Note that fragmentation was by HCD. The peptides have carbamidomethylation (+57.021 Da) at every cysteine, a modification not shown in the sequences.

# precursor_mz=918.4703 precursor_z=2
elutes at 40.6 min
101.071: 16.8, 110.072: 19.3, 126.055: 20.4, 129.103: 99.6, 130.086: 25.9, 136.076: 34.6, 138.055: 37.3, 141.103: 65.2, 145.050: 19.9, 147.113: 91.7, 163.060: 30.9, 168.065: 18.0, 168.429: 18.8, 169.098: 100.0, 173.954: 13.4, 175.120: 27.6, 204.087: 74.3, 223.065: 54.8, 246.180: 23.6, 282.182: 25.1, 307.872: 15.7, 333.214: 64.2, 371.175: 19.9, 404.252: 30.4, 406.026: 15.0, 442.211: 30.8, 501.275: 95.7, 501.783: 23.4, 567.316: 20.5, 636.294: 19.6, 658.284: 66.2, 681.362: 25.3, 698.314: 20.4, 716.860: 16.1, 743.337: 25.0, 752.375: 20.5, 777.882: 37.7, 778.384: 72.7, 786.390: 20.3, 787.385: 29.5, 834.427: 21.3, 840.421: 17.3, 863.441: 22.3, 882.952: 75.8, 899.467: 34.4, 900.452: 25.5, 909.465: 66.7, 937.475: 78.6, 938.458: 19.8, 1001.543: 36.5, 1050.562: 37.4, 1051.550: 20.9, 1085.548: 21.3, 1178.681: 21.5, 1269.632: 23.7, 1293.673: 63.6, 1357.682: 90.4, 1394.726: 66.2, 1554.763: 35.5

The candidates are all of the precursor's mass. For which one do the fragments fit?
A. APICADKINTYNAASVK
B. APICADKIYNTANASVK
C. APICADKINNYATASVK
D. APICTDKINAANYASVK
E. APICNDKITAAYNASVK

APICTDKINAANYASVK, candidate D.

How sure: very strong, 99%
Peak identities: 169.098 (b2), 129.103 (y1-H2O), 147.113 (y1), 937.475 (y9), 882.952 (y16^2+), 909.465 (precursor-H2O^2+), 658.284 (b6), 1394.726 (y13), 141.103 (a2), 333.214 (y3), 1293.673 (y12), 777.882 (y14^2+), 1050.562 (y10), 1554.763 (y14), 136.076 (imm. Y), 899.467 (b8), 442.211 (b4), 404.252 (y4), 130.086 (y1-NH3), 681.362 (y6), 282.182 (b3), 1269.632 (b12), 246.180 (y2), 834.427 (y15^2+), 752.375 (b14^2+), 567.316 (y5), 786.390 (b7), 371.175 (internal PIC), 716.860 (b13^2+)